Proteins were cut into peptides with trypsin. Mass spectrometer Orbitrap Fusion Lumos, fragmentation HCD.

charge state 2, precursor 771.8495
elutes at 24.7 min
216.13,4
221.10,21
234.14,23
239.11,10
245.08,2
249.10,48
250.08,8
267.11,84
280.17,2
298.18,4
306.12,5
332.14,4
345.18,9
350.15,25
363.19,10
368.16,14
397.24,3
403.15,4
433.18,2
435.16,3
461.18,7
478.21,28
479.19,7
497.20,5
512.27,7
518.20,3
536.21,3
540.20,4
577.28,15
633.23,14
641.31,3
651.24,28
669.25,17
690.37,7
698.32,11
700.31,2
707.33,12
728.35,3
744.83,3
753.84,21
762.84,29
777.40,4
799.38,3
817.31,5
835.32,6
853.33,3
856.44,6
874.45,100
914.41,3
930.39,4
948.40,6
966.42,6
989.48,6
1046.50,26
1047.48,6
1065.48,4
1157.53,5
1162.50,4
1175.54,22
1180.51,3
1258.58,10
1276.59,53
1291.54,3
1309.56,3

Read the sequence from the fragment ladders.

The precursor at m/z 771.8495 with charge 2+ has a neutral mass of 1541.684 Da.

Reading the y ions from the C-terminus, with water plus a proton (19.018) as the start:
y2 234.14: +215.12 = a gap that could be K + S
y3 363.19: +129.05 = E
y4 478.21: +115.02 = D
y5 577.28: +99.07 = V
y6 690.37: +113.09 = L/I
y7 777.40: +87.03 = S
y8 874.45: +97.05 = P
y9 989.48: +115.03 = D
y10 1046.50: +57.02 = G
y11 1175.54: +129.04 = E
y12 1276.59: +101.05 = T
Intact peptide (MH+) less the final y ion: 266.10 = a gap that could be E + H

Series: b; read from: N-terminus; start: a proton (1.007):
b2 267.11: +266.10 = a gap that could be E + H
b3 368.16: +101.05 = T
b4 497.20: +129.04 = E
b6 669.25: +172.05 = a gap that could be D + G
b8 853.33: +184.08 = a gap that could be P + S
b9 966.42: +113.09 = L/I
b10 1065.48: +99.06 = V
b11 1180.51: +115.03 = D
b12 1309.56: +129.05 = E
Going from the last b ion to the whole peptide (MH+ minus water): 215.12 = a gap that could be K + S

These singly charged ions give only part of the sequence: [266.10]TEGDPSLVDE[215.12]. Any L could be I.

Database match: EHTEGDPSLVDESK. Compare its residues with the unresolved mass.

The gap of 266.10 is EH, calculated 266.102.
The gap of 215.12 is SK, calculated 215.127.
Its calculated mass is 1541.685 Da, and the precursor gives 1541.684.

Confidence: 0.99
Interpreted peaks:
  216.13 y2-H2O
  234.14 y2
  239.11 a2
  245.08 internal DE
  249.10 b2-H2O
  267.11 b2
  280.17 internal PSL-H2O
  298.18 internal PSL
  345.18 y3-H2O
  350.15 b3-H2O
  363.19 y3
  368.16 b3
  397.24 internal PSLV
  403.15 internal TEGD
  478.21 y4
  479.19 b4-H2O
  497.20 b4
  512.27 internal PSLVD
  536.21 b5-H2O
  577.28 y5
  641.31 internal PSLVDE
  651.24 b6-H2O
  669.25 b6
  690.37 y6
  698.32 y13-H2O²⁺
  707.33 y13²⁺
  762.84 precursor-H2O²⁺
  777.40 y7
  835.32 b8-H2O
  853.33 b8
  856.44 y8-H2O
  874.45 y8
  948.40 b9-H2O
  966.42 b9
  989.48 y9
  1046.50 y10
  1065.48 b10
  1157.53 y11-H2O
  1162.50 b11-H2O
  1175.54 y11
  1180.51 b11
  1258.58 y12-H2O
  1276.59 y12
  1291.54 b12-H2O
  1309.56 b12